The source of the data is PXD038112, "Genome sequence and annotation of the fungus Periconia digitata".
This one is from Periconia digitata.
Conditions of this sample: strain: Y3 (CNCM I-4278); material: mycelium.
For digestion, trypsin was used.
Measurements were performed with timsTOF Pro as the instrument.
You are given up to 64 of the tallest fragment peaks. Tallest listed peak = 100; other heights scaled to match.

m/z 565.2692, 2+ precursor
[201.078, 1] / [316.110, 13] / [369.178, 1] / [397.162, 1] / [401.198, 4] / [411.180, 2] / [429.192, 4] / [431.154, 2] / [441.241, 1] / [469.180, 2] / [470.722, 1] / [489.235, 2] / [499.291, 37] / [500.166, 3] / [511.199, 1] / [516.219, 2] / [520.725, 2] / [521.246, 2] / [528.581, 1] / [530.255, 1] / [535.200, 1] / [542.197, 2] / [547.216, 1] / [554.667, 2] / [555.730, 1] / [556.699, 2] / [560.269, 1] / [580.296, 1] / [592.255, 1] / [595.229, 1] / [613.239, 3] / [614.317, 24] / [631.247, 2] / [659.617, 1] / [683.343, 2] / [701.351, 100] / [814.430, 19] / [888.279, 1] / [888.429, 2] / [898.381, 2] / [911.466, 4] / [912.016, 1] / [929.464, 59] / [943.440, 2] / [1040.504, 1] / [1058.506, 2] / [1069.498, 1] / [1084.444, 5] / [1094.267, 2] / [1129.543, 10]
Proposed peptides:
1. AEDISDPVQR [firm, 99%]
Modified residues: none
Chemical formula: C46H76N14O19
Theoretical neutral mass: 1128.5411 Da
Matched intensity: 80%
Bonds covered: 6 of 9
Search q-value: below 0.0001
Protein: Uncharacterized protein (PDIGIT_LOCUS593, A0A9W4U3N7)
Order not shown by the fragments: P7-R10
Identified fragments: 499.29 -> y4, 614.32 -> y5, 701.35 -> y6, 814.43 -> y7, 929.46 -> y8, 1058.51 -> y9, 316.11 -> b3, 429.19 -> b4, 516.22 -> b5, 631.25 -> b6, 683.34 -> y6-H2O, 411.18 -> b4-H2O, 613.24 -> b6-H2O, 401.20 -> a4